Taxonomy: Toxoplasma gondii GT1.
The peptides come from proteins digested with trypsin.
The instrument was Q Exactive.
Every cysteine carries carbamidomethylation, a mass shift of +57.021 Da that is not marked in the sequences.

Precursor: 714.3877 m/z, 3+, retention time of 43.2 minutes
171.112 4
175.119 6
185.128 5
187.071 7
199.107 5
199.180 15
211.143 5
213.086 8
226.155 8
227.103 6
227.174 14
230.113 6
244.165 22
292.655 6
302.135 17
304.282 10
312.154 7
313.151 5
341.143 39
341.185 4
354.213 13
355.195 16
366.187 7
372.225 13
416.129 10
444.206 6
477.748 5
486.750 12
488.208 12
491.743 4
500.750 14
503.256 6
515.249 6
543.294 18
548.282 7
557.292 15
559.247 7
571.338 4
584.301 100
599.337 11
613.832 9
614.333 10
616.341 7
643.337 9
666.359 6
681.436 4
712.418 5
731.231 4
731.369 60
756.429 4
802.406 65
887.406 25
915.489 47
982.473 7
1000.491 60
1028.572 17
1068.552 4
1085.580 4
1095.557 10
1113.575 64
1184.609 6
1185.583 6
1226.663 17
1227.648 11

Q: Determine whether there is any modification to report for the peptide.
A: No, none to report.

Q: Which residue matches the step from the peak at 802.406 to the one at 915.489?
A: Measured gap 113.083 versus residue mass 113.084: a match to leucine or isoleucine (L/I).

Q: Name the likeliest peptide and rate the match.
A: LGTDQKEDILILAFPDQPK
Match probability: 99%

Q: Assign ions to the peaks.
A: {"y2+ +PK": 244.165, "y3+ +Q": 372.225, "y5+ +PD": 584.301, "y5++": 292.655, "y6+ +F": 731.369, "y6++": 366.187, "y7+ +A": 802.406, "y8+ +L": 915.489, "y9+ +I": 1028.572, "y10++ +L": 571.338, "b2+ +LG": 171.112, "b5+ +TDQ": 515.249, "b6+ +K": 643.337, "b8+ +ED": 887.406, "b8++": 444.206, "b9+ +I": 1000.491, "b9++": 500.750, "b10+ +L": 1113.575, "b10++": 557.292, "b11+ +I": 1226.663, "b11++": 613.832, "y2-H2O+": 226.155, "y3-H2O+": 354.213, "y3-NH3+": 355.195, "b9-H2O+": 982.473, "b9-H2O++": 491.743, "b10-H2O+": 1095.557, "b10-H2O++": 548.282, "a10+": 1085.580, "int(LA)": 185.128, "int(IL-CO)": 199.180, "int(PD)": 213.086, "int(IL)": 227.174, "int(PDQ)": 341.143, "b11++ 13C": 614.333}

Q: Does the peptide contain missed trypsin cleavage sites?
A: 1 skipped, after K6.

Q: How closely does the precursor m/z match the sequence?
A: Against the calculated m/z of 714.3878, the error is -0.1 ppm.